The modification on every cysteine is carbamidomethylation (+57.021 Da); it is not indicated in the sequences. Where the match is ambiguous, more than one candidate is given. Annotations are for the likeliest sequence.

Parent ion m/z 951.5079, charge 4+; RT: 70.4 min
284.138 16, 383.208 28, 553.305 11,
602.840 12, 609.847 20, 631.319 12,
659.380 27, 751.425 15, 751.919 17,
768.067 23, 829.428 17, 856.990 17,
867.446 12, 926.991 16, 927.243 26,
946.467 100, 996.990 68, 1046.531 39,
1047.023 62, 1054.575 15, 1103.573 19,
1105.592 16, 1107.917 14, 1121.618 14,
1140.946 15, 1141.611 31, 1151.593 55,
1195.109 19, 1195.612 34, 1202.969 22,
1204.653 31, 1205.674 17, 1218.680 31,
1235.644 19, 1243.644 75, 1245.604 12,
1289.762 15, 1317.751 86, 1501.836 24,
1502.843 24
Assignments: internal PW = 284.138 | b3 = 383.208 | b9^2 = 553.305 | b10^2 = 602.840 | y16^3 = 631.319 | b11^2 = 659.380 | b13^2 = 751.425 | y20^3 = 768.067 | y22^3 = 829.428 | y16^2 = 946.467 | y17^2 = 996.990 | y18^2 = 1046.531 | y18^2 M+1 = 1047.023 | y28^3 = 1054.575 | b9 = 1105.592 | y29^3 = 1107.917 | y30^3 = 1140.946 | y20^2 = 1151.593 | y21^2 = 1195.109 | y21^2 M+1 = 1195.612 | y31^3 = 1202.969 | y22^2 = 1243.644 | a11 = 1289.762 | b11 = 1317.751 | b13 = 1501.836 | b13 M+1 = 1502.843
Plausible peptides:
  VPWVCPRPLVLPSPLVTPGSNSQERYIQAEREK	good
PTMs: only the fixed ones; Error: +1.0 ppm; Intensity explained: 75%; Protein match: Serine/threonine-protein phosphatase 1 regulatory subunit 10 (PPP1R10, Q96QC0); Residues: 459-491; Stretches of unproven order: V1-P2, P6-L9, P14-L15, P18-K33

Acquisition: The sample comes from Homo sapiens. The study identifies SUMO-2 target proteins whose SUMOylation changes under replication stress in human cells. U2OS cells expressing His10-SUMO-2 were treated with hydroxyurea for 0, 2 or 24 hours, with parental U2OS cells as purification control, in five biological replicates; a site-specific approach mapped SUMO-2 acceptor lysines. Sample conditions: strain: U2OS; treatment: hydroxyurea; time: 2 h; extract: His10-SUMO-2 conjugate purification (denaturing). Proteins were subjected to digestion with trypsin. How were the ions fragmented? By HCD.